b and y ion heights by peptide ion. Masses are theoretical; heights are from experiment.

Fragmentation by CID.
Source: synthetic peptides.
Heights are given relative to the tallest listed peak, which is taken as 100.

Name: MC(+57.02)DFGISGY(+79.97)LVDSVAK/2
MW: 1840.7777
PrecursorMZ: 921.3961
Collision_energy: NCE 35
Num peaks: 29
292.078 2 b(2)
404.250 6 y(4)
407.105 9 b(3)
519.277 8 y(5)
554.174 5 b(4)
559.760 4 y(10)++
611.195 10 b(5)
618.346 6 y(6)
644.813 1 y(12)++
718.347 3 y(13)++
724.279 32 b(6)
731.430 9 y(7)
775.861 10 y(14)++
811.311 9 b(7)
855.876 8 y(15)++
868.333 4 b(8)
974.459 5 y(8)
1031.481 28 y(9)
1111.362 6 b(9)
1118.513 100 y(10)
1224.447 4 b(10)
1231.597 12 y(11)
1288.618 31 y(12)
1323.515 9 b(11)
1435.687 11 y(13)
1438.542 6 b(12)
1550.714 11 y(14)
1624.642 3 b(14)
1695.679 3 b(15)

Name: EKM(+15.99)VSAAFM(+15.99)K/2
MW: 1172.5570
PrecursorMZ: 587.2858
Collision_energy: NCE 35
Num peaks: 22
258.145 10 b(2)
294.148 14 y(2)
296.144 5 b(5)++
331.663 2 b(6)++
367.181 2 b(7)++
385.199 2 y(7)++
405.180 18 b(3)
440.715 12 b(8)++
441.217 29 y(3)
458.717 17 y(8)++
504.249 12 b(4)
512.254 46 y(4)
514.233 20 b(9)++
522.764 65 y(9)++
662.318 3 b(6)
670.323 83 y(6)
733.355 6 b(7)
769.391 72 y(7)
880.423 5 b(8)
916.427 100 y(8)
1027.459 16 b(9)
1044.522 4 y(9)

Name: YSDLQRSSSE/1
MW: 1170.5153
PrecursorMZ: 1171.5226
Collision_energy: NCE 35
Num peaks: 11
366.130 1 b(3)
565.258 3 y(5)
607.272 2 b(5)
693.316 2 y(6)
763.373 9 b(6)
806.400 100 y(7)
850.405 4 b(7)
921.427 9 y(8)
937.437 3 b(8)
1008.459 1 y(9)
1024.469 8 b(9)

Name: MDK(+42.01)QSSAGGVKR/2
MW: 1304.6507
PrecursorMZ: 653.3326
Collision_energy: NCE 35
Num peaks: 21
247.075 1 b(2)
303.214 5 y(2)
395.674 1 b(7)++
402.282 2 y(3)
417.180 21 b(3)
445.246 1 y(9)++
459.304 4 y(4)
516.325 21 y(5)
530.299 100 y(10)++
545.239 6 b(4)
587.362 25 y(6)
632.271 6 b(5)
674.394 20 y(7)
719.303 1 b(6)
761.426 48 y(8)
790.340 3 b(7)
889.485 22 y(9)
1003.451 4 b(10)
1059.591 2 y(10)
1131.546 2 b(11)
1174.617 1 y(11)

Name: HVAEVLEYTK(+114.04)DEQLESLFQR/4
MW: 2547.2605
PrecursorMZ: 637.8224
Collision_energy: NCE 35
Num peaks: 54
219.111 1 b(4)++
225.627 1 y(3)++
237.135 3 b(2)
282.169 2 y(4)++
303.178 9 y(2)
325.187 11 b(6)++
325.685 5 y(5)++
389.708 10 b(7)++
390.206 13 y(6)++
428.891 3 b(10)+++
437.214 3 b(4)
446.748 9 y(7)++
450.246 100 y(3)
467.233 5 b(11)+++
471.240 17 b(8)++
502.923 5 y(11)+++
510.247 6 b(12)+++
510.777 8 y(8)++
521.764 28 b(9)++
536.283 26 b(5)
552.934 32 b(13)+++
563.330 25 y(4)
575.299 13 y(9)++
590.628 41 b(14)+++
590.960 20 y(13)+++
642.833 5 b(10)++
649.367 22 b(6)
650.362 60 y(5)
662.653 29 b(16)+++
671.669 6 y(15)+++
700.346 34 b(11)++
704.692 6 y(16)+++
747.706 7 y(17)+++
749.371 7 b(18)+++
753.881 17 y(11)++
764.868 18 b(12)++
771.385 10 y(18)+++
778.409 66 b(7)
779.405 53 y(6)
792.057 9 b(19)+++
804.405 28 y(12)++
828.897 86 b(13)++
885.936 35 y(13)++
892.489 13 y(7)
941.473 18 b(8)
949.960 12 b(15)++
950.458 28 y(14)++
993.476 21 b(16)++
1020.547 1 y(8)
1042.520 4 b(9)
1050.018 11 b(17)++
1056.534 1 y(16)++
1121.055 2 y(17)++
1123.552 1 b(18)++

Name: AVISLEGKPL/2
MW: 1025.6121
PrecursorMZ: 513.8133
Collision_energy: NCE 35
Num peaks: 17
171.113 4 b(2)
229.155 60 y(2)
284.197 5 b(3)
357.250 4 y(3)
371.229 4 b(4)
399.740 1 b(8)++
414.271 21 y(4)
428.761 24 y(8)++
448.266 7 b(9)++
484.313 9 b(5)
543.314 22 y(5)
613.356 19 b(6)
656.398 8 y(6)
670.377 7 b(7)
743.430 23 y(7)
798.472 100 b(8)
856.514 18 y(8)

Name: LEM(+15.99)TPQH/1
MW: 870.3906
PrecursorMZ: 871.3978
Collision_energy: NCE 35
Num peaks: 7
284.135 1 y(2)
381.188 100 y(3)
482.236 16 y(4)
491.217 10 b(4)
629.271 47 y(5)
716.328 28 b(6)
758.314 6 y(6)

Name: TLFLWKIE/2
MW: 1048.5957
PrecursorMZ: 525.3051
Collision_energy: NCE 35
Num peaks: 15
215.139 33 b(2)
261.145 10 y(2)
362.207 23 b(3)
389.239 16 y(3)
395.237 1 b(6)++
418.239 29 y(6)++
451.779 5 b(7)++
474.781 2 y(7)++
475.292 25 b(4)
575.319 46 y(4)
661.371 11 b(5)
688.403 30 y(5)
789.466 8 b(6)
835.471 100 y(6)
902.550 23 b(7)

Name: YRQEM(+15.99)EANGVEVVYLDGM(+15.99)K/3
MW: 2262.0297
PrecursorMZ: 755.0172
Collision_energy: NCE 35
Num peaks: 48
294.148 2 y(2)
320.172 2 b(2)
351.170 9 y(3)
362.658 1 b(5)++
371.676 2 y(6)++
421.210 2 y(7)++
427.179 2 b(6)++
448.230 6 b(3)
462.698 5 b(7)++
466.197 29 y(4)
470.744 3 y(8)++
519.719 8 b(8)++
535.265 9 y(9)++
548.230 12 b(9)++
577.273 3 b(4)
579.281 31 y(5)
584.800 7 y(10)++
597.764 44 b(10)++
613.310 3 y(11)++
662.285 55 b(11)++
670.332 10 y(12)++
705.850 7 y(13)++
711.820 88 b(12)++
724.308 37 b(5)
742.344 100 y(6)
761.354 8 b(13)++
770.372 3 y(14)++
841.412 56 y(7)
842.885 44 b(14)++
843.889 20 y(15)++
853.351 6 b(6)
899.427 51 b(15)++
908.411 3 y(16)++
924.388 9 b(7)
940.481 27 y(8)
956.941 31 b(16)++
972.440 4 y(17)++
985.452 7 b(17)++
1038.431 4 b(8)
1050.490 6 y(18)++
1058.969 24 b(18)++
1069.523 47 y(9)
1095.452 7 b(9)
1168.592 3 y(10)
1194.521 12 b(10)
1225.613 4 y(11)
1323.563 2 b(11)
1339.656 2 y(12)

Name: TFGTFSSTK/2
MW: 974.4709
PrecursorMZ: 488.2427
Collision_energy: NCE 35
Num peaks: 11
249.123 24 b(2)
306.145 2 b(3)
335.193 1 y(3)
407.193 3 b(4)
422.225 3 y(4)
437.719 3 y(8)++
569.293 9 y(5)
670.341 5 y(6)
727.362 100 y(7)
728.325 27 b(7)
874.430 1 y(8)